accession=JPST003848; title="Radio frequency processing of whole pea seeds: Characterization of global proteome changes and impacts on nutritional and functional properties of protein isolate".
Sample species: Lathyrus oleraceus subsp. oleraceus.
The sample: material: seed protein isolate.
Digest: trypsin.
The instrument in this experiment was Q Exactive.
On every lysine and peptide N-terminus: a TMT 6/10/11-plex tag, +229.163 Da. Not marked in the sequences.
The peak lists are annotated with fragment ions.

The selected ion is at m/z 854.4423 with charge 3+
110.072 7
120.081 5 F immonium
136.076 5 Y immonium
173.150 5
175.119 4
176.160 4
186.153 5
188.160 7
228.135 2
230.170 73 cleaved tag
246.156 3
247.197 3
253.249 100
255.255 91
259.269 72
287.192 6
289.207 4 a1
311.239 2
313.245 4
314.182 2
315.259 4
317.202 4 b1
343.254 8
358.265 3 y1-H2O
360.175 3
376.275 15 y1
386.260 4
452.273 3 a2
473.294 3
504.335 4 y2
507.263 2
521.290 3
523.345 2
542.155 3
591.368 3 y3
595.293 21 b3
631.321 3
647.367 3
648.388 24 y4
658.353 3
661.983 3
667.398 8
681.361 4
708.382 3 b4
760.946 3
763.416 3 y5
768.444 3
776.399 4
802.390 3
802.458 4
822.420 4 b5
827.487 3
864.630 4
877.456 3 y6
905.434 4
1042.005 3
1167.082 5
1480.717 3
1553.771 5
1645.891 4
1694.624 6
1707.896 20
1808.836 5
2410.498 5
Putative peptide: SYDLNFKEDNNDGSQK (99%)
PTMs: only the fixed ones; Formula: C102[13C]12H176N25[15N]3O38; Backbone bonds with an ion: 10 of 15; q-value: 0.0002; From protein: phosphopyruvate hydratase (KIW84_031434, A0A9D4XT24); Protein's organism: Pisum sativum; Precursor neutral mass: 2560.305 Da; Order taken from the database: Y2-D3, F6-N10